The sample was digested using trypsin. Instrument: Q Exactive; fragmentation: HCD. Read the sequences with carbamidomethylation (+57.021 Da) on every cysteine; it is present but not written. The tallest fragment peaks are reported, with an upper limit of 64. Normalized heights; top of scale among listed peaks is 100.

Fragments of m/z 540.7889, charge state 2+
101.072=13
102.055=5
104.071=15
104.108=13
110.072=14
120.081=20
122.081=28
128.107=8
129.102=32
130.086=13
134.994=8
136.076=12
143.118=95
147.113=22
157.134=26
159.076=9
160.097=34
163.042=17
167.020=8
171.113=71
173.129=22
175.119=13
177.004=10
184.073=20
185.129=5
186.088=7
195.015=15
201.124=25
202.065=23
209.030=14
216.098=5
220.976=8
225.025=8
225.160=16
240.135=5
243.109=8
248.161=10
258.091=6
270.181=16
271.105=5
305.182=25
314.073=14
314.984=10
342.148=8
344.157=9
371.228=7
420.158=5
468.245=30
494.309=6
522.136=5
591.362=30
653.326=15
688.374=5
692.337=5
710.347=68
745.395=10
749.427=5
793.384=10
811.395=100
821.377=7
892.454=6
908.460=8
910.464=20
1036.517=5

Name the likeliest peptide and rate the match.
#1 GLVTGGQYGTK 90%
#2 GIVTGGQYGTK 5%
The sequence fits with Ile and with Leu.

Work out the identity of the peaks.
m/z 147.113: y_1
m/z 248.161: y_2
m/z 305.182: y_3
m/z 468.245: y_4
m/z 653.326: y_6
m/z 710.347: y_7
m/z 811.395: y_8
m/z 910.464: y_9
m/z 171.113: b_2
m/z 270.181: b_3
m/z 371.228: b_4
m/z 129.102: y_1-H2O
m/z 130.086: y_1-NH3
m/z 692.337: y_7-H2O
m/z 793.384: y_8-H2O
m/z 892.454: y_9-H2O
m/z 143.118: a_2
m/z 159.076: int TG
m/z 173.129: int VT-CO
m/z 186.088: int GQ
m/z 201.124: int VT
m/z 216.098: int TGG
m/z 243.109: int GGQ
m/z 344.157: int TGGQ
m/z 101.072: imm(Q)
m/z 136.076: imm(Y)

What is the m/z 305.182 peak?
That peak, m/z 305.182, is y_3: the last 3 residues (GTK), charge 1+.

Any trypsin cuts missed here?
The peptide contains none.

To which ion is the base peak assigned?
mz=811.395; ion=y_8; description=the last 8 residues (TGGQYGTK), charge 1+

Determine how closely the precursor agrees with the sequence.
Theoretical m/z = 540.7878, thus error = +2.0 ppm.